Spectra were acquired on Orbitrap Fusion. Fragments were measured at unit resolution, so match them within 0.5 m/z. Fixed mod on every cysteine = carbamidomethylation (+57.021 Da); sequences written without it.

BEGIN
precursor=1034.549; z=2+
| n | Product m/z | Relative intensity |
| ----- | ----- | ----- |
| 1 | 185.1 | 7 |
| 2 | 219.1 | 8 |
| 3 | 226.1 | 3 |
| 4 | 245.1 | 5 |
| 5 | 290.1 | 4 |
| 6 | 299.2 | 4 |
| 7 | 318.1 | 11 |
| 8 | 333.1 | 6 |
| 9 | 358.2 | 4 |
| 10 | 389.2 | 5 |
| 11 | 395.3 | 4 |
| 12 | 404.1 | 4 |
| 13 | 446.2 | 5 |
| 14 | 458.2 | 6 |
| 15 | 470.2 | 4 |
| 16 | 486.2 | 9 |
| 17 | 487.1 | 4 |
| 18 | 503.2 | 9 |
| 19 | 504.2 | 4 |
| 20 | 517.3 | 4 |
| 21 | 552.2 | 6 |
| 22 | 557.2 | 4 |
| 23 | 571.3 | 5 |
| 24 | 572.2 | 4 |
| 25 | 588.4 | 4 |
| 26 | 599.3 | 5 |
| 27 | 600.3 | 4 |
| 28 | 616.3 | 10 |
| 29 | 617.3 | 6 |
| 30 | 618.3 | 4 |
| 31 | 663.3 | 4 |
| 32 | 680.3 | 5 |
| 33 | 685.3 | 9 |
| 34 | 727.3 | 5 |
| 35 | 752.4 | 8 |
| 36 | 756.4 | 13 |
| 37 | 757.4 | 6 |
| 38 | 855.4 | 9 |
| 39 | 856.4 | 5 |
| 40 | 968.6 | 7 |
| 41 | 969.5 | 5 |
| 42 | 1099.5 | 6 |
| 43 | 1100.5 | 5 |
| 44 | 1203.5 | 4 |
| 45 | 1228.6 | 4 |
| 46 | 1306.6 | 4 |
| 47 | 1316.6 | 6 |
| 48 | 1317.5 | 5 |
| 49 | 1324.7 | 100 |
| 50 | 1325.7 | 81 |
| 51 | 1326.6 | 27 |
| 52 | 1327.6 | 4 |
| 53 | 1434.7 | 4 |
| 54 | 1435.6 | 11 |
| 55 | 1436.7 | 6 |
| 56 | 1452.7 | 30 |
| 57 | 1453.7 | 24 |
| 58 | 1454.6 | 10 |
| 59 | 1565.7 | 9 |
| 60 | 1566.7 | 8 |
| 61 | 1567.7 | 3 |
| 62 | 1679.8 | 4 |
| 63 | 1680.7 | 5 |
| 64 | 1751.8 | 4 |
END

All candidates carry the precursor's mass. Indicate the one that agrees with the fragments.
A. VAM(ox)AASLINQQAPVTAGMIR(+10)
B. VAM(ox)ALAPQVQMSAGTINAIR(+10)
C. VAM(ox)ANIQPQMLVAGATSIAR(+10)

C
The b and y ion matches total 7 for A, 5 for B and 18 for C.

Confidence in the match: 0.99
Assignments: y1 185.1; y5 557.2; y7 685.3; y8 756.4; y9 855.4; y10 968.6; y11 1099.5; y13 1324.7; y14 1452.7; y15 1565.7; y16 1679.8; b3 318.1; b4 389.2; b5 503.2; b6 616.3; y13-H2O 1306.6; y14-H2O 1434.7; y14-NH3 1435.6; b5-NH3 486.2; b6-NH3 599.3; b7-NH3 727.3; a3 290.1; a6 588.4; b5-NH3 isotope 487.1; b5 isotope 504.2; y8 isotope 757.4; y9 isotope 856.4; y13 isotope 1325.7; y14-NH3 isotope 1436.7; y14 isotope 1453.7; y15 isotope 1566.7; y16 isotope 1680.7